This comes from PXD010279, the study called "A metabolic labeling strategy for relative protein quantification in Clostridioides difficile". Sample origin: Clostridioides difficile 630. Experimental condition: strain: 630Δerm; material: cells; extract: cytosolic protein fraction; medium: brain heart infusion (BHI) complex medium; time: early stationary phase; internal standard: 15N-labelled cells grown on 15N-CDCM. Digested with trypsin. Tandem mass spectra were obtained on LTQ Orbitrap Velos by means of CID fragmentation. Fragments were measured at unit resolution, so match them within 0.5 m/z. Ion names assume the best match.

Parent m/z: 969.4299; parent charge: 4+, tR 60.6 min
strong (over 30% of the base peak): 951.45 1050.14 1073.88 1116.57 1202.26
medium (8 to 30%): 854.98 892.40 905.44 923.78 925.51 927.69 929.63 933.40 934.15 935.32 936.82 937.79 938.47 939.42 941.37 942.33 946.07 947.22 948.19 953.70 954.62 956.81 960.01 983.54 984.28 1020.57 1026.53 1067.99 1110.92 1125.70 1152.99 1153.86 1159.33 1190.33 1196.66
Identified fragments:
- y20 2+, 1125.70
- y29 3+, 1050.14
- y30 3+, 1073.88
- y33 3+, 1202.26
- b10, 983.54
- y31 3+ or y20-H2O 2+, 1116.57
Leading candidate: AAQEQQAAQGAEQAQDN[Deamidated]GPKDDNVVDADFKEVDEDK
Match probability: 0.55
Measured neutral mass: 3873.690 Da